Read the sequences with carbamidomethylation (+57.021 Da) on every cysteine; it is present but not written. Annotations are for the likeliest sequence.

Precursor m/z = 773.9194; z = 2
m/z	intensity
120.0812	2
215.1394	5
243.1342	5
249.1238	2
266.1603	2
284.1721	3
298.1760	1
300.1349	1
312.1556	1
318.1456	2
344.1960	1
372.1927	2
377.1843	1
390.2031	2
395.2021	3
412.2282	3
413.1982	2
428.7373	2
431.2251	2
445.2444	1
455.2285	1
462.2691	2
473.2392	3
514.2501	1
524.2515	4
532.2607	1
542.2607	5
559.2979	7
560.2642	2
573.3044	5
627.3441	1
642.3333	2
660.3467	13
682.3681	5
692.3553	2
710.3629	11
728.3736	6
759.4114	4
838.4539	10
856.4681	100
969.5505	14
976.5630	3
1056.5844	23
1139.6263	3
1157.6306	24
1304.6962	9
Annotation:
284.1721,y2 +HK
412.2282,y3 +Q
559.2979,y4 +F
660.3467,y5 +T
759.4114,y6 +V
856.4681,y7 +P
428.7373,y7 2+
969.5505,y8 +L
1056.5844,y9 +S
1157.6306,y10 +T
1304.6962,y11 +F
243.1342,b2 +EL
390.2031,b3 +F
266.1603,y2-H2O
395.2021,y3-NH3
642.3333,y5-H2O
838.4539,y7-H2O
1139.6263,y10-H2O
372.1927,b3-H2O
473.2392,b4-H2O
692.3553,b12-NH3 2+
215.1394,a2
249.1238,FT internal
298.1760,SLP internal
377.1843,TFQ internal
445.2444,PVTF internal
573.3044,PVTFQ internal
710.3629,PVTFQH internal
120.0812,imm. F
Peptide candidates:
1) ELFTSLPVTFQHK [99%]
PTMs: none; Formula: C73H111N17O20; Precursor error: +3.3 ppm; Source protein: Pyrophosphate--fructose 6-phosphate 1-phosphotransferase (BN1205_067980, B9Q857); Residues: 997-1009; Organism: Toxoplasma gondii; Order not shown by the fragments: E1-L2, H12-K13

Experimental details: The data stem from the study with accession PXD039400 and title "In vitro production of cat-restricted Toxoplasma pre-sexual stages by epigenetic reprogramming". Species listed for the study: Homo sapiens and Toxoplasma gondii RH. Experimental condition: strain: RH AP2XII-1 mAID / AP2XI-2 mAID; material: infected human foreskin fibroblast cells; genotype: AP2XII-1 and AP2XI-2 conditional double knockdown (auxin-inducible degron); treatment: indole-3-acetic acid (AP2 depletion); time: 48 h; medium: DMEM with 10% fetal bovine serum. The proteins had been digested by trypsin. The instrument in this experiment was Q Exactive HF.